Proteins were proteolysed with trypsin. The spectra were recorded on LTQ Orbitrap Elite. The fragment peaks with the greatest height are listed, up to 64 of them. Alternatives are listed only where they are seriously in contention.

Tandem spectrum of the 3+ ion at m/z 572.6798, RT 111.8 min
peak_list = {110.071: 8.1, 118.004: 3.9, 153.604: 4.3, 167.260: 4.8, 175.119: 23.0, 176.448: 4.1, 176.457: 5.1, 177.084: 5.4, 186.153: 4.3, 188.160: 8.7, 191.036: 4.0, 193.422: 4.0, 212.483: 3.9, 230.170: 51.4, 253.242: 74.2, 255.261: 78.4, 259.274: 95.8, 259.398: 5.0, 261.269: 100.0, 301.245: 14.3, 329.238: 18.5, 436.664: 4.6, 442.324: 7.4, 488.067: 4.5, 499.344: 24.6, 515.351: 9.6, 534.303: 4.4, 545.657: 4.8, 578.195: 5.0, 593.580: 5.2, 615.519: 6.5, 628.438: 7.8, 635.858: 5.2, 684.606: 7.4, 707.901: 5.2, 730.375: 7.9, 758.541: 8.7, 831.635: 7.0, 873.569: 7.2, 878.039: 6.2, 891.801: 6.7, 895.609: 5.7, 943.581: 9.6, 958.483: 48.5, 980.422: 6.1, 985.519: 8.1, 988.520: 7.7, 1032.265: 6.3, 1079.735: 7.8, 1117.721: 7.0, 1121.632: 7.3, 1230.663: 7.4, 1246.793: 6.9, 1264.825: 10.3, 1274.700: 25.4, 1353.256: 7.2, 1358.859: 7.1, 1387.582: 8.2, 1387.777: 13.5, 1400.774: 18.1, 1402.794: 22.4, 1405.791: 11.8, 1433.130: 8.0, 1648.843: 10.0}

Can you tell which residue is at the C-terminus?
R (arginine).

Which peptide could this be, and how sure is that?
- [TMT6plex]-VLGPC[Carbamidomethyl]SDILK[TMT6plex]R [99%]

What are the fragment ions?
175.119: y(1), 230.170: whole tag, 301.245: a(1), 329.238: b(1), 442.324: b(2), 499.344: b(3), 515.351: y(2)-NH3, 628.438: y(3)-NH3, 758.541: y(4), 873.569: y(5), 943.581: y(6)-NH3, 958.483: b(7), 1274.700: y(9), 1387.777: y(10)

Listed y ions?
y1, y4, y5, y9 and y10.

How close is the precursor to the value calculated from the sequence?
Theoretical m/z 572.6796; mass error +0.4 ppm.

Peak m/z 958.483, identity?
That peak, m/z 958.483, is b(7): the first 7 residues (VLGPCSD), charge 1+.

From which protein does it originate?
cAMP-dependent protein kinase regulator (MGAL_10B005773, A0A8B6DWN7), residues 430 to 440.